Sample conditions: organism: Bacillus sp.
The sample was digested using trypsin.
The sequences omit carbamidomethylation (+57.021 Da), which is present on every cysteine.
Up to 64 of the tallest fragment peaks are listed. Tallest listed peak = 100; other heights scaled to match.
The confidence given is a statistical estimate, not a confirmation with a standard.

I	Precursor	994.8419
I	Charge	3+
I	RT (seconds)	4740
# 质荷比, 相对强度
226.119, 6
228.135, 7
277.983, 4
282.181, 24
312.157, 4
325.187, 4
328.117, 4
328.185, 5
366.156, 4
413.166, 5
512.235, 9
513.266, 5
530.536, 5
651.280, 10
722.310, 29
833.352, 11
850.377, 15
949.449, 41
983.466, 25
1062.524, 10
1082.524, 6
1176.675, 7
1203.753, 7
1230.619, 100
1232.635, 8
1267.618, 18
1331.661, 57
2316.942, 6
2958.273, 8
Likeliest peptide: DKPEDAVLDVQGIATVTPAIVQACTQDK
Certainty: 90%
Not ruled out: none found
Mods: only the fixed ones | Theoretical neutral mass: 2981.5016 Da | Error: +0.8 ppm | Share of listed intensity explained: 85% | Bonds covered: 10 of 27 | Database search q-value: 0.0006
Matched peaks:
226.119	b(2)-H2O
228.135	int. VQ
282.181	int. PAI
328.185	int. VLD
413.166	int. PEDA
512.235	int. PEDAV
651.280	y(5)
722.310	y(6)
833.352	y(7)-NH3
850.377	y(7)
949.449	y(8)
983.466	b(9)
1062.524	y(9)
1082.524	b(10)
1230.619	y(11)
1267.618	b(12)
1331.661	y(12)